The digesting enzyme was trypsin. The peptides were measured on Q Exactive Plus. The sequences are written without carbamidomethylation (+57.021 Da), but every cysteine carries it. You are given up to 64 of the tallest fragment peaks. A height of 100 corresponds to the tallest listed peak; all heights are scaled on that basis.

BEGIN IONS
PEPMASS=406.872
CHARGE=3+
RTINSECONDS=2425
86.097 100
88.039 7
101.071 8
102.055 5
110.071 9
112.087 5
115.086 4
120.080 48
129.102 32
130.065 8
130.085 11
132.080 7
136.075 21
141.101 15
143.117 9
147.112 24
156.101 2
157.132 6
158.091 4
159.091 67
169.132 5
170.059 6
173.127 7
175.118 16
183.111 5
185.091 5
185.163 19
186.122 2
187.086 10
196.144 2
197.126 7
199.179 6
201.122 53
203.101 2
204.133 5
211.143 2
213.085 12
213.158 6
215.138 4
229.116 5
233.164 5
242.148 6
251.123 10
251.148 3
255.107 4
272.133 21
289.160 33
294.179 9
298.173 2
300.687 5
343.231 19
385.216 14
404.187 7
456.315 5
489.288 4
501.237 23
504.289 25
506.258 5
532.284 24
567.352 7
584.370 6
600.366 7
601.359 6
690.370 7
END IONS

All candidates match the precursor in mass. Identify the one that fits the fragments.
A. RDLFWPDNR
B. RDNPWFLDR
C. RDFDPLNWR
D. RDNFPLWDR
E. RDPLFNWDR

A fits best. b and y ions matched in the spectrum: 8 for A, 2 for B, 2 for C, 2 for D and 2 for E.

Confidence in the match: confident, 99%
Explained peaks:
86.097 → imm L/I
159.091 → imm W
201.122 → DL-CO internal
120.080 → imm F
289.160 → y2
504.289 → a4
532.284 → b4
501.237 → y4
272.133 → b2
175.118 → y1
385.216 → b3
213.085 → PD internal
251.123 → y4^2+
88.039 → imm D
404.187 → y3
112.087 → imm R-NH3
185.091 → PD-CO internal
229.116 → DL internal
255.107 → b2-NH3
158.091 → y1-NH3